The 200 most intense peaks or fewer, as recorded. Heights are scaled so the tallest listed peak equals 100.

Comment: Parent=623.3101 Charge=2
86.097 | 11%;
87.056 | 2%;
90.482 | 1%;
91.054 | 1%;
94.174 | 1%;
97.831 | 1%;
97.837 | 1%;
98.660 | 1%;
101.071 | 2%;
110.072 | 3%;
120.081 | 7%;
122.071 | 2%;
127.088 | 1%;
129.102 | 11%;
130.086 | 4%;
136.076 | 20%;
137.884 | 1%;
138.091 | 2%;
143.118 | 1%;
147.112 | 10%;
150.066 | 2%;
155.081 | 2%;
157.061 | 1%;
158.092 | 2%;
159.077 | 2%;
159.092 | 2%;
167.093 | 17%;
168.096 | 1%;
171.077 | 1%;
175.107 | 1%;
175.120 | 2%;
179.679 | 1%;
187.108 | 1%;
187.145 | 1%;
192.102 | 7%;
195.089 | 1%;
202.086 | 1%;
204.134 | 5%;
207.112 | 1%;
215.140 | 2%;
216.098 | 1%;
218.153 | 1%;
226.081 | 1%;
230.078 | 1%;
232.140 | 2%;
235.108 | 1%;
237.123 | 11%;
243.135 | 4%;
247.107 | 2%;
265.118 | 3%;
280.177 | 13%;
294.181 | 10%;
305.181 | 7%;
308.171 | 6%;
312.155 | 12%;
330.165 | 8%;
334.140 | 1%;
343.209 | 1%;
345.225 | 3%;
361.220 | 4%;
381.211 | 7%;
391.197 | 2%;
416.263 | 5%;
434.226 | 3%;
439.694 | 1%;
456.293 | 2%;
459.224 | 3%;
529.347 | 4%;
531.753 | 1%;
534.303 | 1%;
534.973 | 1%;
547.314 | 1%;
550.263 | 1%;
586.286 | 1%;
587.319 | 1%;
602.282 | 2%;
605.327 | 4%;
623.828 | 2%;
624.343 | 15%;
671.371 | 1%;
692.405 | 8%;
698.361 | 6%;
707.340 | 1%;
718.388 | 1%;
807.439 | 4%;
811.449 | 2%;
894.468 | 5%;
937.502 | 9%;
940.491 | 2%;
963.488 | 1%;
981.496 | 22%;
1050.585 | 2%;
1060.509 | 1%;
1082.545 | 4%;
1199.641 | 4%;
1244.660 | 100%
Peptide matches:
* YTSSDYLAIRG [confident, 99%]
Elemental formula: C55H84N14O19; Calculated monoisotopic mass: 1244.6037 Da; Share of listed intensity explained: 23%; Cleavages seen: 9 of 10; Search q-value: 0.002; Measured neutral mass: 1244.606 Da; Termini: one end was not made by the enzyme; Stretches of unproven order: R10-G11
Annotation: 232.140 y2+ +RG, 345.225 y3+ +I, 416.263 y4+ +A, 529.347 y5+ +L, 692.405 y6+ +Y, 807.439 y7+ +D, 894.468 y8+ +S, 981.496 y9+ +S, 1082.545 y10+ +T, 265.118 b2+ +YT, 963.488 y9-H2O+, 247.107 b2-H2O+, 334.140 b3-H2O+, 237.123 a2+, 86.097 L/I immonium, 136.076 Y immonium

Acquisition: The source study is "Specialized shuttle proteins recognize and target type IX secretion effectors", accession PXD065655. Sample species: Flavobacterium johnsoniae. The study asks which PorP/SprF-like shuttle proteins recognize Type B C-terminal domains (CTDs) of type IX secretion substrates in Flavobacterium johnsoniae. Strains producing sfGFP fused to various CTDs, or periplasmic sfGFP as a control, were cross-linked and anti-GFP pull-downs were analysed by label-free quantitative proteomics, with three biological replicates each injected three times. Experimental condition: strain: CJ1827 (streptomycin-resistant derivative of ATCC 17061); material: cell lysate; medium: Casitone Yeast Extract (CYE); extract: anti-GFP co-immunoprecipitation after DSSO cross-linking. Proteins were cut into peptides with trypsin. Tandem mass spectra were obtained on Q Exactive Plus. Where isotope peaks gave a fragment's charge, it was converted to its singly charged m/z.